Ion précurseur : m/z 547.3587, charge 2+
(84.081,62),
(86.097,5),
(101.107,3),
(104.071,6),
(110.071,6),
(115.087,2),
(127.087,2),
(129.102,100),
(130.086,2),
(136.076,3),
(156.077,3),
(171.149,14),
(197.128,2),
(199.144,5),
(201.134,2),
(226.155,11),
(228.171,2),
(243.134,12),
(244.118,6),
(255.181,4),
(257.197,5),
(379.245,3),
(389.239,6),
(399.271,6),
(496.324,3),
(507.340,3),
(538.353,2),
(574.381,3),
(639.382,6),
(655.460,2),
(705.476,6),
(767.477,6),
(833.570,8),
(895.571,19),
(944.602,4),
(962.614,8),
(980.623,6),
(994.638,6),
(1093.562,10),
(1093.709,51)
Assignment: VVKKHIKEL
Estimated confidence: very strong
Next best: none
Elemental formula: C51H92N14O12
Stretches of unproven order: H5-I6
Peak labels: immonium K-NH3 = 84.08, immonium L/I = 86.10, immonium K = 101.11, immonium H = 110.07, a2 = 171.15, b2 = 199.14, b4^2 = 228.17, y2-H2O = 243.13, internal-KHI = 379.25, y3 = 389.24, internal-KKHI = 507.34, parent-H2O^2 = 538.35, b5-H2O = 574.38, y5 = 639.38, b6 = 705.48, y6 = 767.48, b7 = 833.57, y7 = 895.57, b8-H2O = 944.60, b8 = 962.61, y8 = 994.64, parent = 1093.71

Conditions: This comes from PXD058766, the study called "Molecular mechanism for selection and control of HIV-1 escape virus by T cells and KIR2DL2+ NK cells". Organisms in this study: Homo sapiens and Human immunodeficiency virus 1. Experimental condition: strain: CD4.221-C*12:02; material: B lymphoblastoid cells; treatment: HIV-1 NL4-3 PolV472A infection; genotype: virus Pol V472A mutant; time: 3 days post infection; extract: HLA class I peptides (W6/32 immunoprecipitation); fraction: odd fraction pool. There was no protease digestion in this experiment. Mass spectrometer: Q Exactive HF.